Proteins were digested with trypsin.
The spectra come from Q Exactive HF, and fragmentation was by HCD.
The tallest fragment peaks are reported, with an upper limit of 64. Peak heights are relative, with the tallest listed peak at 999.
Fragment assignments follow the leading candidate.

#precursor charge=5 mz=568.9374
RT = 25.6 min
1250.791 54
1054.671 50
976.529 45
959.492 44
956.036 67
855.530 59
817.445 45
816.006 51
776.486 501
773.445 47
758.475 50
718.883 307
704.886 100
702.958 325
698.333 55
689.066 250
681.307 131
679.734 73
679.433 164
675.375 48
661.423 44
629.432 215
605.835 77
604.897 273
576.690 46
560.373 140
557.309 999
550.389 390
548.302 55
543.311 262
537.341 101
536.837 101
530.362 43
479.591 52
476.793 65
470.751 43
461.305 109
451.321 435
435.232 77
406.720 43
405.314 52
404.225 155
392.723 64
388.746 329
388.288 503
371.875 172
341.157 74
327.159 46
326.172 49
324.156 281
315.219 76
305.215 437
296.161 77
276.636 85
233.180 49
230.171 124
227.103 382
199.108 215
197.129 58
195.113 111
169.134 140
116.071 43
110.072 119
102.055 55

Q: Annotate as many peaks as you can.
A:
451.321 → y1
550.389 → y2
679.433 → y3
776.486 → y4
388.746 → y4^2+
604.897 → y5^2+
702.958 → y7^2+
816.006 → y9^2+
576.690 → y10^3+
276.636 → b5^2+
681.307 → b6
341.157 → b6^2+
557.309 → b7^2+
371.875 → b7^3+
605.835 → b8^2+
404.225 → b8^3+
718.883 → b10^2+
479.591 → b10^3+
689.066 → b13^3+
661.423 → y3-H2O
758.475 → y4-H2O
855.530 → y10-H2O^2+
548.302 → b7-H2O^2+
169.134 → internal PV-CO
195.113 → internal PP
197.129 → internal PV
199.108 → internal PE-CO
227.103 → internal PE
324.156 → internal PPE
326.172 → internal EPV
530.362 → internal K(+304.21)P
629.432 → internal PVK(+304.21)
102.055 → Imm-E
110.072 → Imm-H
305.215 → intact tag

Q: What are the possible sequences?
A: GRHNSEK(+304.21)PPEPVK(+304.21)PEVK(+304.21) (prob. 0.99)

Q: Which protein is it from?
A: Cysteine and histidine-rich domain-containing protein 1 (CHORDC1, Q9UHD1), residues 62 to 78.

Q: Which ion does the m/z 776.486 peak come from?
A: Ion y4 is the peak at m/z 776.486: the last 4 residues (PEVK), charge 1+.

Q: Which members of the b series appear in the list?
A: b5, b6, b7, b8, b10 and b13.

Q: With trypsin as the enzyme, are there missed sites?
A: 1; cleavage was missed after R2.